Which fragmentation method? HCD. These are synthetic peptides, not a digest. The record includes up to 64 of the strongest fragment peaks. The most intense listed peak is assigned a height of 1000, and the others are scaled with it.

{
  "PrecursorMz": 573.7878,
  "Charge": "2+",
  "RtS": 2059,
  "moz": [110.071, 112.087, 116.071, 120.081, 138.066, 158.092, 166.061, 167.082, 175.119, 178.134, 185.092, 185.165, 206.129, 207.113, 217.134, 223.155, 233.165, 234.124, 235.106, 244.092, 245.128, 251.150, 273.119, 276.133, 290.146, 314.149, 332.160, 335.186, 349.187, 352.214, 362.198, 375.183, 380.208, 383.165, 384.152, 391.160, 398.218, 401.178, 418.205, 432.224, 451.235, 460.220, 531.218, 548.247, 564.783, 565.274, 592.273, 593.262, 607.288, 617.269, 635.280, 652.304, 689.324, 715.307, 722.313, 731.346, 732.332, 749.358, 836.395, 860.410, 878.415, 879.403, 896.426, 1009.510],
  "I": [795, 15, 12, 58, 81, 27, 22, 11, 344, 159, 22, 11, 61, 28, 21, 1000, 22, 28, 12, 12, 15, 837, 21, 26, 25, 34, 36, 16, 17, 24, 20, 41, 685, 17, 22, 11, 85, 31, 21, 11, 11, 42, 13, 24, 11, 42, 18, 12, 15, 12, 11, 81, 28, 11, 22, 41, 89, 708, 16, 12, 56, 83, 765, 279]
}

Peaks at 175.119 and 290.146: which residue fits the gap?
For a gap of 115.027, the match is aspartate (D), with residue mass 115.027.

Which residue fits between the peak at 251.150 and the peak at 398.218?
A gap of 147.068 fits phenylalanine (F), residue mass 147.068.

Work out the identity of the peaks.
y1 at 175.119; y2 at 290.146; y3 at 418.205; y4 at 565.274; y5 at 652.304; y6 at 749.358; y6^2 at 375.183; y7 at 896.426; y8 at 1009.510; b2 at 251.150; b3 at 398.218; y1-NH3 at 158.092; y2-NH3 at 273.119; y3-NH3 at 401.178; y4-NH3 at 548.247; y5-NH3 at 635.280; y6-H2O at 731.346; y6-NH3 at 732.332; y7-H2O at 878.415; y7-NH3 at 879.403; b3-H2O at 380.208; a2 at 223.155; parent-H2O^2 at 564.783; PS-H2O internal at 167.082; PS internal at 185.092; SF-CO internal at 207.113; FP-CO internal at 217.134; SF internal at 235.106; QD internal at 244.092; FP internal at 245.128; FQ internal at 276.133; FPS-H2O internal at 314.149; FPS internal at 332.160; FQD internal at 391.160; PSFQ internal at 460.220; immonium H at 110.071; immonium R-NH3 at 112.087; immonium F at 120.081

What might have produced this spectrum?
1. HLFPSFQDR | 99%

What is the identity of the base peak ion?
Identity of m/z 223.155: a2 - the first 2 residues (HL), charge 1+, minus CO.

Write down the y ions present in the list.
y1, y2, y3, y4, y5, y6, y7 and y8.

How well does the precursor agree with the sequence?
Error -0.6 ppm vs. calculated m/z 573.7882.

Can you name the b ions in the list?
b2 and b3.